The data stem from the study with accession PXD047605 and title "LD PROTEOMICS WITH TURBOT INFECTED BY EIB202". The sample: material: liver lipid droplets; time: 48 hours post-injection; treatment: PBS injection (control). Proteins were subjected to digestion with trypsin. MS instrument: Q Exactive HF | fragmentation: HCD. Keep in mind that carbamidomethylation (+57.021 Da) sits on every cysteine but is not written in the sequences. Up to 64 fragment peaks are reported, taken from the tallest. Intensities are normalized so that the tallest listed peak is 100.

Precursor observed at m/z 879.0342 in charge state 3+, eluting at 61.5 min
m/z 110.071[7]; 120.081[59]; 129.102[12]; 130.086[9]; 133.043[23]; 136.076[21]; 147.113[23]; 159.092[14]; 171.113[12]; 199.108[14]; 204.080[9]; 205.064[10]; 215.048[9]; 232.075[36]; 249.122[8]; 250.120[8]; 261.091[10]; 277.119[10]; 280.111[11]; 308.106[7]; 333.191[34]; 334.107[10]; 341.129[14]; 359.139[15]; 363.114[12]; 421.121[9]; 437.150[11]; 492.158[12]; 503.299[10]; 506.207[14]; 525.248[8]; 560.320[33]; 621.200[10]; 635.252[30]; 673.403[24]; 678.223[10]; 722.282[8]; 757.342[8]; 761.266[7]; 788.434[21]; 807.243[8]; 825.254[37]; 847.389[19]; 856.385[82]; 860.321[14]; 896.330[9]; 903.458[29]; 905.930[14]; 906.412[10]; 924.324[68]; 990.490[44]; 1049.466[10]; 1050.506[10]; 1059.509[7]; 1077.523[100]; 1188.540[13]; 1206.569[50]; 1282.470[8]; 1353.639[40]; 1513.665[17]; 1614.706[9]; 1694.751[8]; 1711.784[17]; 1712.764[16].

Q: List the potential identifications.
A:
  ACMEEGM(+15.99)VPTCFESSDDLGGLWK, very high, 99%

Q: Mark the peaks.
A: {"1077.523": "y10", "856.385": "y15++", "924.324": "b8", "120.081": "Imm-F", "1206.569": "y11", "990.490": "y9", "1353.639": "y12", "825.254": "b7", "232.075": "b2", "333.191": "y2", "560.320": "y5", "635.252": "internal PTCFE", "903.458": "y8", "673.403": "y6", "147.113": "y1", "133.043": "Imm-C(cam)", "788.434": "y7", "847.389": "y15-H2O++", "1513.665": "y13", "1711.784": "y15", "359.139": "internal PTC", "159.092": "Imm-W", "341.129": "internal PTC-H2O", "905.930": "y16++", "199.108": "internal PT", "506.207": "internal PTCF", "1188.540": "y11-H2O", "129.102": "y1-H2O", "492.158": "b4", "171.113": "internal LG", "363.114": "b3", "280.111": "internal CF-CO", "437.150": "internal CFE", "503.299": "y4", "621.200": "b5", "261.091": "internal ME", "205.064": "internal GM(+15.99)", "277.119": "internal FE", "334.107": "internal EGM(+15.99)", "678.223": "b6", "204.080": "a2", "896.330": "a8", "130.086": "y1-NH3", "421.121": "internal CME", "1614.706": "y14", "1282.470": "b11", "807.243": "b7-H2O", "757.342": "y13++", "249.122": "internal FE-CO", "722.282": "internal PTCFES", "1694.751": "y15-NH3", "308.106": "internal CF", "1059.509": "y10-H2O"}